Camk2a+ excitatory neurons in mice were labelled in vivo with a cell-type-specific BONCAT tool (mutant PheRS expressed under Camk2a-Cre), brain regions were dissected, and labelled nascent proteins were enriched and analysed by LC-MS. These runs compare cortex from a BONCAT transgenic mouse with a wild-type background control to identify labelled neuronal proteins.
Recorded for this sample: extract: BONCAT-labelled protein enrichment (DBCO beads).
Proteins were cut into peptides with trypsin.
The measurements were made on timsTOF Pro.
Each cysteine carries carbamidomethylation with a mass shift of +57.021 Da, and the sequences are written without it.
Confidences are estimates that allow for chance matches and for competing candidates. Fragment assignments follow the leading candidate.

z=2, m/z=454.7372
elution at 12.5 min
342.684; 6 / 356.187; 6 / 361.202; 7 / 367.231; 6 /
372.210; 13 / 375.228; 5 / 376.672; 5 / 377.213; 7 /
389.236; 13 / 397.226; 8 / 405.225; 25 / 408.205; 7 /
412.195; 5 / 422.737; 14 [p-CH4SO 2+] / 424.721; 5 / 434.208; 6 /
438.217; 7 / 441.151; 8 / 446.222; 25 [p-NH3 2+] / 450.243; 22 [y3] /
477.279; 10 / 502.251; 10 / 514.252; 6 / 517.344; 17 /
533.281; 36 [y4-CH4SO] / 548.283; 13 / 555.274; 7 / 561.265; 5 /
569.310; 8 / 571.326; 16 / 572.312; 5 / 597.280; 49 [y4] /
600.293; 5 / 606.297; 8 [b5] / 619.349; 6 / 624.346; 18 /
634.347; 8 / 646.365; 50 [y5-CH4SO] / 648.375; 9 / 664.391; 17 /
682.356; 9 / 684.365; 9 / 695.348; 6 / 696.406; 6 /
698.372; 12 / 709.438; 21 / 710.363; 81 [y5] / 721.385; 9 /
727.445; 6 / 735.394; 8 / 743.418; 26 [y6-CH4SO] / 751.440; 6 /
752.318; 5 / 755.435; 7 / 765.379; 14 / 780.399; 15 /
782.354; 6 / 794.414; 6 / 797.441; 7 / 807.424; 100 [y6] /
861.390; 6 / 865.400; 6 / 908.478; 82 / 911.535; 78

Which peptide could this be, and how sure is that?
TPLM(+15.99)FQR (confident)

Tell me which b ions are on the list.
b5.